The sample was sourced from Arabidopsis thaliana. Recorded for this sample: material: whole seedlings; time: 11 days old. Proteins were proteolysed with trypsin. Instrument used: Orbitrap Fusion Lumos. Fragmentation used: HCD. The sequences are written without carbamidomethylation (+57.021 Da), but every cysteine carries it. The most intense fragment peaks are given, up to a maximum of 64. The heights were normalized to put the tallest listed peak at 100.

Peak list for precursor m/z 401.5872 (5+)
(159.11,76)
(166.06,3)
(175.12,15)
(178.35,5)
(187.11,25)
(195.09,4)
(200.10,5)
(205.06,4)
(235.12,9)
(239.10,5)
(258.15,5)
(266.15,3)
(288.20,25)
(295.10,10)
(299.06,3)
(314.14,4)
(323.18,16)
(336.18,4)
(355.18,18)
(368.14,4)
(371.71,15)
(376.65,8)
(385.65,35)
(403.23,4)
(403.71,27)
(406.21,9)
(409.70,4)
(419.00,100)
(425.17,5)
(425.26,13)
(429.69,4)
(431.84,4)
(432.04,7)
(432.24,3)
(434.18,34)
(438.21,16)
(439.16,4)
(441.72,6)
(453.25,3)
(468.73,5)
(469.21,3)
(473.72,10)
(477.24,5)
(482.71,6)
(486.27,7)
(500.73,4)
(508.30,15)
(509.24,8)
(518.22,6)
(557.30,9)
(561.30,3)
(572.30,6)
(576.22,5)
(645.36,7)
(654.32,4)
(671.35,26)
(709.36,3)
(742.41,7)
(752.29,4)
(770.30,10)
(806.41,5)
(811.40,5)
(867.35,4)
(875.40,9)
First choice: GHHHGEDPPAYPHM(+15.99)HIR
P(correct): 0.99
Modified residues: oxidation on M14
Error: +1.4 ppm
Intensity explained: 40%
Backbone bonds with an ion: 10 of 16
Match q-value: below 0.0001
Precursor neutral mass: 2002.900 Da
Residues whose order the peaks leave open: G1-H2, H3-D7, M14-H15
Fragment matches: y1 (175.12), y2 (288.20), y4 (572.30), y5 (709.36), y5^2 (355.18), y6 (806.41), y6^2 (403.71), b2 (195.09), b7 (770.30), b7^2 (385.65), b8 (867.35), b8^2 (434.18), b9^2 (482.71), b10^2 (518.22), y4-64 (508.30), y5-64 (645.36), y5-64^2 (323.18), y6-64 (742.41), y6-64^2 (371.71), b3-18 (314.14), b7-18 (752.29), b7-18^2 (376.65), b8-18^2 (425.17), internal PPA (266.15), internal HGED (439.16)